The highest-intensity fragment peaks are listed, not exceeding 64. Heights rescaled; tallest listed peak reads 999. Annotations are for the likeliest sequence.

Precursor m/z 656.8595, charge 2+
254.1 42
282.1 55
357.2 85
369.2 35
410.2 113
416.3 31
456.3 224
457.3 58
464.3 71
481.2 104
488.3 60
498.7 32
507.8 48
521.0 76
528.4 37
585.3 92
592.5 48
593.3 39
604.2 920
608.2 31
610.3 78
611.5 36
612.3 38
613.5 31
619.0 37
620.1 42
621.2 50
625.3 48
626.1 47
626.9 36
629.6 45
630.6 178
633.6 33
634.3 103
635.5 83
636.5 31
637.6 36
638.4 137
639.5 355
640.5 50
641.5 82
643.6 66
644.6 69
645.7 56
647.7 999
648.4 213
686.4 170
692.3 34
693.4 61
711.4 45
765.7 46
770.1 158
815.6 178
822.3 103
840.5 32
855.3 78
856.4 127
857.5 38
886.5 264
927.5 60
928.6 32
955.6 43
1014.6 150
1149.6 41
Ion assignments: 647.7 (p-H2O^2); 886.5 (y8); 456.3 (y4); 815.6 (y7); 686.4 (y6); 1014.6 (y9); 410.2 (b3-NH3); 481.2 (b4-NH3); 585.3 (y5); 610.3 (b5-NH3); 457.3 (y4 M+1); 282.1 (b2-NH3); 507.8 (y9^2); 711.4 (b6-NH3); 1149.6 (b10-NH3); 611.5 (b5-NH3 M+1)
Leading candidate: [Carbamidomethyl]-QLQAETEPIVK
Estimated confidence: 30%

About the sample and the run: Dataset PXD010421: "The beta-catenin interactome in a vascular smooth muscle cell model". Taxon: Rattus norvegicus. The sample: strain: A10 (ATCC CRL-1476); material: aortic vascular smooth muscle cells; medium: high glucose DMEM with 10% fetal bovine serum; treatment: rabbit serum control pull-down; extract: immunoprecipitate eluate. Protease used: trypsin. Precursors were fragmented using CID; instrument: LTQ Orbitrap Elite. Fragment m/z values are accurate only to about 0.5.